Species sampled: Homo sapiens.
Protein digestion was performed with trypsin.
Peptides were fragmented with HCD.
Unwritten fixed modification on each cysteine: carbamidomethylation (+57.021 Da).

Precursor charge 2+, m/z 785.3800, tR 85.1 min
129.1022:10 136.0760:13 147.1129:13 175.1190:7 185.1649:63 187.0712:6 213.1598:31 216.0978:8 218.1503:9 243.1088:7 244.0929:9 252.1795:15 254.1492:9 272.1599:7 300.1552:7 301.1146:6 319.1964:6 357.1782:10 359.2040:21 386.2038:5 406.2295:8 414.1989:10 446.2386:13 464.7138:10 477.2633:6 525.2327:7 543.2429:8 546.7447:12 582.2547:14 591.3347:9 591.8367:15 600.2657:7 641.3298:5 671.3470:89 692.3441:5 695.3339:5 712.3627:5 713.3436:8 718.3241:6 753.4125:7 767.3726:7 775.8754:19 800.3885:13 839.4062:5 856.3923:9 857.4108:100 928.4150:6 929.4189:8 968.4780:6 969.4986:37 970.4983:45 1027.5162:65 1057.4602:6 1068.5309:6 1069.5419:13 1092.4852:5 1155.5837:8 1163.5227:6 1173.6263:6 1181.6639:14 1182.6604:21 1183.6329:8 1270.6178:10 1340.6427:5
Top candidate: ADLN[Deamidated]QGIGEPQSPSR
ID confidence: 60%
Lower-ranked matches: ADLNQ[Deamidated]GIGEPQSPSR (35%)
The peaks do not settle the modification site.
Source protein: EF-hand domain-containing protein D2 (EFHD2, Q96C19) | Protein positions: 63-77 | Observed mass: 1568.745 Da
Fragment ions under the best match:
y1 175.1190
b2 187.0712
internal QS 216.0978
internal N[Deamidated]Q 244.0929
a3 272.1599
b3 300.1552
internal N[Deamidated]QG 301.1146
internal LN[Deamidated]Q 357.1782
y3 359.2040
internal LN[Deamidated]QG 414.1989
y4 446.2386
b5-H2O 525.2327
b5 543.2429
b6-H2O 582.2547
b6 600.2657
y6 671.3470
y13++ 692.3441
b7-H2O 695.3339
b7 713.3436
y7 800.3885
y8-H2O 839.4062
y8 857.4108
y9 970.4983
y10 1027.5162
y11 1155.5837
y12 1270.6178